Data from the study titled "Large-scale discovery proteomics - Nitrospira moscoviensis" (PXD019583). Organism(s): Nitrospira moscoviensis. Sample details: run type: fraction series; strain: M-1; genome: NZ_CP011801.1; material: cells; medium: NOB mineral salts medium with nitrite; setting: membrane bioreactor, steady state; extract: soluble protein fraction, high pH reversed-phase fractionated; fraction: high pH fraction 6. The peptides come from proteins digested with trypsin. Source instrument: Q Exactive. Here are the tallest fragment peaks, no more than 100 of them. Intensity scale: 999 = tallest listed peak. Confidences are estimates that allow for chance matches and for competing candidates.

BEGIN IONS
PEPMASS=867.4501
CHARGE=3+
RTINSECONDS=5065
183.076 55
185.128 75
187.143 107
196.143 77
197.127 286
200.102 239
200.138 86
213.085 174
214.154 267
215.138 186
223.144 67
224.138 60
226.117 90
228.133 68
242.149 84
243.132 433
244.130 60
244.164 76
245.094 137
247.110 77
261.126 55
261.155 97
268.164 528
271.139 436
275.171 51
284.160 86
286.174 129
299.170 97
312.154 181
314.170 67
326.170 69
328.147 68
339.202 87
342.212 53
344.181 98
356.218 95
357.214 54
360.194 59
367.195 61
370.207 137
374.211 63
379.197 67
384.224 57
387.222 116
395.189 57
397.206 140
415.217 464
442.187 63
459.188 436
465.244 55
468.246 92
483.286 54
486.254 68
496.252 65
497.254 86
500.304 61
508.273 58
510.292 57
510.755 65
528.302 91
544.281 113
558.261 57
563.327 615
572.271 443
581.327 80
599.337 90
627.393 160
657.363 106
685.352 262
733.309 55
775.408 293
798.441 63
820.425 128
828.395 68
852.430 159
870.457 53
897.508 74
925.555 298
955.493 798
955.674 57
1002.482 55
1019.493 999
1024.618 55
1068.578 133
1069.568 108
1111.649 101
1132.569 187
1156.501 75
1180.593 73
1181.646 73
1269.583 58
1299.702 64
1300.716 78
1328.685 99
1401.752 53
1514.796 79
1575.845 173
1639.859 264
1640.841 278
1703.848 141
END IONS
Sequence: ATLEIAAQVPDVM[+15.9949]IIPM[+15.9949]PDYRPK (confidence 98%)
Monoisotopic mass: 2599.3390 Da | Intensity explained: 55% | Bonds covered: 11 of 22 | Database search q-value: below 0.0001 | Protein: 2-oxoglutarate:ferredoxin oxidoreductase delta subunit (forD, A0A0K2G932) | Residues: 88-110 | Species: Nitrospira moscoviensis | Neutral mass: 2599.328 Da | Order not shown by the fragments: A1-L3, A7-Q8, P10-I14, P16-M17, P18-D19, Y20-R21, P22-K23
Annotation: 244.164 y2, 563.327 y4, 775.408 y6, 1019.493 y8, 1132.569 y9, 1703.848 y14, 852.430 y14^2, 286.174 b3, 415.217 b4, 528.302 b5, 599.337 b6, 798.441 b8, 897.508 b9, 379.197 y6-18^2, 955.493 y8-64, 1002.482 y8-17, 1068.578 y9-64, 820.425 y14-64^2, 268.164 b3-18, 397.206 b4-18, 510.292 b5-18, 581.327 b6-18, 387.222 a4, 500.304 a5, 271.139 internal AAQ, 299.170 internal AQV, 312.154 internal VPD, 314.170 internal EIA, 326.170 internal TLE-18, 344.181 internal TLE, 356.218 internal LEI, 360.194 internal VM[+15.9949]I, 370.207 internal AAQV, 374.211 internal M[+15.9949]II, 384.224 internal IAAQ, 459.188 internal PDVM[+15.9949], 572.271 internal PDVM[+15.9949]I, 685.352 internal PDVM[+15.9949]II